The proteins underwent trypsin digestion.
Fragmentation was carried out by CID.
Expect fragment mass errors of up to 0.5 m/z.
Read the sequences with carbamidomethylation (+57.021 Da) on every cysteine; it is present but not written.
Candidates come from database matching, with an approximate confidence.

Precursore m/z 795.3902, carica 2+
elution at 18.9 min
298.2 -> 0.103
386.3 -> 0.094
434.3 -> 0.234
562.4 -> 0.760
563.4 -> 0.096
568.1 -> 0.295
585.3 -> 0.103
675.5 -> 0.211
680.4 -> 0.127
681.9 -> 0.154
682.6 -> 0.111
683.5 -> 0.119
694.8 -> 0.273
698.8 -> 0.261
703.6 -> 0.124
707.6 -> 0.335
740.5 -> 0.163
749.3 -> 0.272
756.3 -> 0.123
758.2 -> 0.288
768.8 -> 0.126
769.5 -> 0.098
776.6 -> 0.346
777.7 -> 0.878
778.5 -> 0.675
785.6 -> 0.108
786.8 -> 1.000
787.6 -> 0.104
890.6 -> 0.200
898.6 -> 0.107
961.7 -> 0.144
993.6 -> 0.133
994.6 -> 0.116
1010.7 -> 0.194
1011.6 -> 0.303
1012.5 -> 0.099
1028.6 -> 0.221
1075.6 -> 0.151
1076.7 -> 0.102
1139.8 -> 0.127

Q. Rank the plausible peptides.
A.
* LADNTNANTIGAKETG (0.99)

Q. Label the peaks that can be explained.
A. 386.3 (a4) | 434.3 (y4) | 562.4 (y6) | 563.4 (y6 13C) | 675.5 (y7) | 683.5 (b7-NH3) | 703.6 (y14 2+) | 707.6 (b14 2+) | 758.2 (b15 2+) | 776.6 (y8) | 786.8 (p-H2O 2+) | 890.6 (y9) | 961.7 (y10) | 1010.7 (b10-H2O) | 1011.6 (b10-NH3) | 1012.5 (b10-NH3 13C) | 1028.6 (b10) | 1075.6 (y11) | 1076.7 (y11 13C)

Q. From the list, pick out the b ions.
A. b10, b14 and b15.

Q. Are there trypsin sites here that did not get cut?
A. The peptide has 1, after K13.